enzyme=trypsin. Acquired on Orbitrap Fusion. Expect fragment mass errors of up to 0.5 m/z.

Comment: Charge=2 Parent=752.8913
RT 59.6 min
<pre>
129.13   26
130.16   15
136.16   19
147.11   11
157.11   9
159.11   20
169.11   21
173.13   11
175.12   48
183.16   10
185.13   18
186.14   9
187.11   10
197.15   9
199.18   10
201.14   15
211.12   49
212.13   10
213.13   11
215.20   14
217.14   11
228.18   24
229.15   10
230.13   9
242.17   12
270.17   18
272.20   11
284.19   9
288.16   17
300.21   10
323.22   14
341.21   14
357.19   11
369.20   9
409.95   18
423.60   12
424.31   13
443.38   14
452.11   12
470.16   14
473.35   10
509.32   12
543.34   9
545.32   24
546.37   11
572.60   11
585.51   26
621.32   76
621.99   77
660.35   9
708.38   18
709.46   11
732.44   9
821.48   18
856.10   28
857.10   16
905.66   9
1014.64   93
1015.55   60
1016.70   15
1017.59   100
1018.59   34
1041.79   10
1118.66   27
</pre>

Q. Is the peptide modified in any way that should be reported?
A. No, there is none to report.

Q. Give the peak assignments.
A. 175.12 is y1 +R, 621.32 is y5, 708.38 is y6 +S, 821.48 is y7 +L, 1017.59 is y9 +PV, 509.32 is y9^2, 1118.66 is y10 +T, 187.11 is b2 +EG, 288.16 is b3 +T, 157.11 is y1-H2O, 228.18 is y2-H2O, 169.11 is b2-H2O, 270.17 is b3-H2O, 369.20 is b4-H2O, 470.16 is b5-H2O, 159.11 is a2, 1018.59 is y9 isotope

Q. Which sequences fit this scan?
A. {"EGTVTPVLSNFNAR": "99%"}

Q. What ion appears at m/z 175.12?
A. At m/z 175.12 the ion is y1, which denotes the last residue (R), charge 1+.